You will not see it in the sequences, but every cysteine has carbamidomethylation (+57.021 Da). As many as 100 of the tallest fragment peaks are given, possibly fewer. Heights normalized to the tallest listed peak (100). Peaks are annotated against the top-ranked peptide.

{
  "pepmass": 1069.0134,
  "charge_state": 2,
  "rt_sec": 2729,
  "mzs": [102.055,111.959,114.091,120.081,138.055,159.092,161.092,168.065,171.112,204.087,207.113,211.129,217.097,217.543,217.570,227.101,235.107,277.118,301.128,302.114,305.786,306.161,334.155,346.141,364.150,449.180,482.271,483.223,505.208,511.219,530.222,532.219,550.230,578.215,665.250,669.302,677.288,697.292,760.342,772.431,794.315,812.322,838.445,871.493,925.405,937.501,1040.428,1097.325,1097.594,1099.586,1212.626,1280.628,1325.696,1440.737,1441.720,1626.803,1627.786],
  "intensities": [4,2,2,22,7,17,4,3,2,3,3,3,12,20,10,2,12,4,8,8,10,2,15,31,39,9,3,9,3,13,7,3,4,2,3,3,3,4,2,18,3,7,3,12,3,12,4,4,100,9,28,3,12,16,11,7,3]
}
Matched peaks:
161.092 y2+
772.431 y8+
871.493 y9+
1097.594 y11+
1212.626 y12+
1325.696 y13+
1440.737 y14+
1626.803 y15+
235.107 b2+
364.150 b3+
511.219 b4+
697.292 b5+
812.322 b6+
925.405 b7+
1040.428 b8+
217.097 b2-H2O+
346.141 b3-H2O+
794.315 b6-H2O+
207.113 a2+
483.223 a4+
669.302 a5+
171.112 int. AV
227.101 int. PE
277.118 int. EF
302.114 int. WD
306.161 int. FW-CO
334.155 int. FW
449.180 int. FWD
482.271 int. PEVR
530.222 int. WDLD
550.230 int. SEFW
102.055 Imm-E
120.081 Imm-F
159.092 Imm-W
Ranked matches:
  FSEFWDLDPEVRPTSAVAA | 0.99
Modified residues: none
Chemical formula: C98H141N23O31
Calculated mass: 2136.0164 Da
Error: -1.9 ppm
Share of listed intensity explained: 77%
Bond coverage: 10 of 18
Species: Homo sapiens
Precursor neutral mass: 2136.012 Da
Residues the ladder does not order: F1-S2, P9-E10, R12-V17

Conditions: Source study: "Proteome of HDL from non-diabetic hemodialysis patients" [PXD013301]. Species of origin: Homo sapiens. The sample: material: HDL from plasma; clinical group: healthy control (potential kidney donor). Protein cleavage by trypsin. The peptides were measured on Q Exactive.